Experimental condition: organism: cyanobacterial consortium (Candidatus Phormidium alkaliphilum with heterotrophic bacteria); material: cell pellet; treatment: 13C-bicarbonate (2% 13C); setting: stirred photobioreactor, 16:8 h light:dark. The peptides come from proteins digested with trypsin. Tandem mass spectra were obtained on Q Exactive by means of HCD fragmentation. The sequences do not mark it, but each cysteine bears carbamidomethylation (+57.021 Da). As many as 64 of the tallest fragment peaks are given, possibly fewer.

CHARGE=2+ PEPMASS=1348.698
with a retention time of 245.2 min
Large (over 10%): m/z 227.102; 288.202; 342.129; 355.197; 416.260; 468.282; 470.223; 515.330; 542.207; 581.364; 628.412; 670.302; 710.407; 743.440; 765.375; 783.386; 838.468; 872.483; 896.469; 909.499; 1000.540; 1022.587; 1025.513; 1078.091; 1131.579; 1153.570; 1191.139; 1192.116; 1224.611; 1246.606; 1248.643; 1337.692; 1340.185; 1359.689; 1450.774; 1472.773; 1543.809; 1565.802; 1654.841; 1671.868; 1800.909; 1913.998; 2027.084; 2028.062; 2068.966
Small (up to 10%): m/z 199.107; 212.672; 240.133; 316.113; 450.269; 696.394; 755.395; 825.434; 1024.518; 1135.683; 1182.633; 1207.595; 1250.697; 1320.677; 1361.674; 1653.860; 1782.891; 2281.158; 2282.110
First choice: AEDPEKILEQAIIDMQEDLVQLR
Conf.: 0.99
Other possibilities: none found
Theoretical neutral mass: 2695.3738 Da | Intensity explained: 90% | Cleavages seen: 19 of 22 | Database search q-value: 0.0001 | Measured neutral mass: 2695.381 Da | Order taken from the database: A1-E2, P4-E5, L22-R23
Annotation: y2 at 288.202; y3 at 416.260; y4 at 515.330; y5 at 628.412; y6 at 743.440; y7 at 872.483; y8 at 1000.540; y9 at 1131.579; y10 at 1246.606; y11 at 1359.689; y12 at 1472.773; y13 at 1543.809; y14 at 1671.868; y15 at 1800.909; y16 at 1913.998; y17 at 2027.084; y18^2 at 1078.091; y20^2 at 1191.139; y21^2 at 1248.643; b3 at 316.113; b5 at 542.207; b6 at 670.302; b7 at 783.386; b8 at 896.469; b9 at 1025.513; b10 at 1153.570; b11 at 1224.611; b12 at 1337.692; b13 at 1450.774; b14 at 1565.802; b18 at 2068.966; y14-18 at 1653.860; y14-17 at 1654.841; y15-18 at 1782.891; y20-17^2 at 1182.633; b7-18 at 765.375; a7 at 755.395; prec-17^2 at 1340.185; int(PE-28) at 199.107; int(PE) at 227.102; int(EDP) at 342.129; int(PEK) at 355.197; int(PEKI) at 468.282; int(DPEK) at 470.223; int(PEKIL) at 581.364; int(PEKILE) at 710.407